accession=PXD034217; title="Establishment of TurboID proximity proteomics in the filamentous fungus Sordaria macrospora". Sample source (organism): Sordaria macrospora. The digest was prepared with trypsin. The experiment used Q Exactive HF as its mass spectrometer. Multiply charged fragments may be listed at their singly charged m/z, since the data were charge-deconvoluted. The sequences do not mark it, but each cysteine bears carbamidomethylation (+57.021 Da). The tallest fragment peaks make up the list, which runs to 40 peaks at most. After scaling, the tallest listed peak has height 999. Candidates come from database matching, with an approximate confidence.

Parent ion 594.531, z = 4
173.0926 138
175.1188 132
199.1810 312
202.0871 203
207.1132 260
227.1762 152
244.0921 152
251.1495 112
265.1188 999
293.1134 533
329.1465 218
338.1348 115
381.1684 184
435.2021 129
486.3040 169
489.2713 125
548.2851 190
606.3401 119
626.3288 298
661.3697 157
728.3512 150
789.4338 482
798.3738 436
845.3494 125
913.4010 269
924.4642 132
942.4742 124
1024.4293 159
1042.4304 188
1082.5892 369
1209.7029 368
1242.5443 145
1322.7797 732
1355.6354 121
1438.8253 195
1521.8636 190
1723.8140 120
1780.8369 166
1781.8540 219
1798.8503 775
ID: YEAYGWHILTVEDGDHNLDK
Estimated probability: 90%
Mods: none; Theoretical neutral mass: 2374.0866 Da; Explained intensity: 34%; Bond coverage: 9 of 19; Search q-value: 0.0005; Species: Sordaria macrospora; Stretches of unproven order: Y1-E2, A3-I8, G14-D15, N17-K20
Assigned peaks:
y4 489.2713
y5 626.3288
y7 798.3738
y8 913.4010
y9 1042.4304
y10³⁺ 381.1684
y11 1242.5443
y12 1355.6354
b2 293.1134
y9-H2O 1024.4293
a2 265.1188